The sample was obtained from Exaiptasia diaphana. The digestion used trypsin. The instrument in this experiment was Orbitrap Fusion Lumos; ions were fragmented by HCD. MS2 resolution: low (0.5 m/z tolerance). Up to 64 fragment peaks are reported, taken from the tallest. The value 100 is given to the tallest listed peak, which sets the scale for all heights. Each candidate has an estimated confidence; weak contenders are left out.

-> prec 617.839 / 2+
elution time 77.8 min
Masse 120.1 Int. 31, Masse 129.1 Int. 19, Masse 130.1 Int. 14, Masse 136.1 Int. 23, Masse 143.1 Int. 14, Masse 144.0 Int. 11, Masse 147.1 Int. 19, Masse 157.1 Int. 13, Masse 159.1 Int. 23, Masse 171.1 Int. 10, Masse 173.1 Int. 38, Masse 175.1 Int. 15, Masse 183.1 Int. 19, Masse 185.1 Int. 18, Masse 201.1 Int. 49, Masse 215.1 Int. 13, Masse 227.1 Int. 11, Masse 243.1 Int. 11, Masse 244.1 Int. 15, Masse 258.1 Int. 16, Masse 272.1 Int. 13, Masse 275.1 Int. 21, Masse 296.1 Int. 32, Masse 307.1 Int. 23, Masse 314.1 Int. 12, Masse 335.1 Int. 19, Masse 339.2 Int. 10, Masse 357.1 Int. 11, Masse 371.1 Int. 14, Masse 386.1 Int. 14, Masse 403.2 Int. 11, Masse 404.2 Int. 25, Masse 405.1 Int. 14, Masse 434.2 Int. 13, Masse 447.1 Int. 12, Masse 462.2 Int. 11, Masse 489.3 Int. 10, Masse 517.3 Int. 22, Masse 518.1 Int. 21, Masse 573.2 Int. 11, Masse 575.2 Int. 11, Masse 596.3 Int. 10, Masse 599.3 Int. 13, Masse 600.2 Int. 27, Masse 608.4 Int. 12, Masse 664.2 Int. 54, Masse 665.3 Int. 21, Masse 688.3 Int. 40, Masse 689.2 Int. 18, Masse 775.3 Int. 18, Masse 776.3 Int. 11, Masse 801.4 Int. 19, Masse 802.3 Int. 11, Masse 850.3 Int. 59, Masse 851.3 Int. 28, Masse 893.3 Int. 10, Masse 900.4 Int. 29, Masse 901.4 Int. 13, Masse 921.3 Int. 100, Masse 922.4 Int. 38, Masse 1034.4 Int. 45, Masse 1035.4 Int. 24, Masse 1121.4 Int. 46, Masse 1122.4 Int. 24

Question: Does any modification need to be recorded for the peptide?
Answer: Yes. Modification entry: carbamidomethylation on E5.

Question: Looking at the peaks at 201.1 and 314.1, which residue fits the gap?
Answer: The gap equals 113.0 and corresponds to leucine or isoleucine (L/I), which has a residue mass of 113.1.

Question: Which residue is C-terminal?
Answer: Residue: lysine (K).

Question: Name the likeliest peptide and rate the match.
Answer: LSLAE[Carbamidomethyl]FIEGAK
Assignment confidence: 90%
Other candidates: none found

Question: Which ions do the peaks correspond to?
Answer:
ion	m/z
y1	147.1
y3	275.1
y4	404.2
y5	517.3
y6	664.2
y7	850.3
y8	921.3
y9	1034.4
y10	1121.4
b2	201.1
b3	314.1
y3-NH3	258.1
y4-H2O	386.1
b3-H2O	296.1
a2	173.1
a4	357.1
Imm-F	120.1
y6 iso1	665.3
y7 iso1	851.3
y8 iso1	922.4
y9 iso1	1035.4
y10 iso1	1122.4

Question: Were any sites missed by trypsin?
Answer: Missed sites: 0.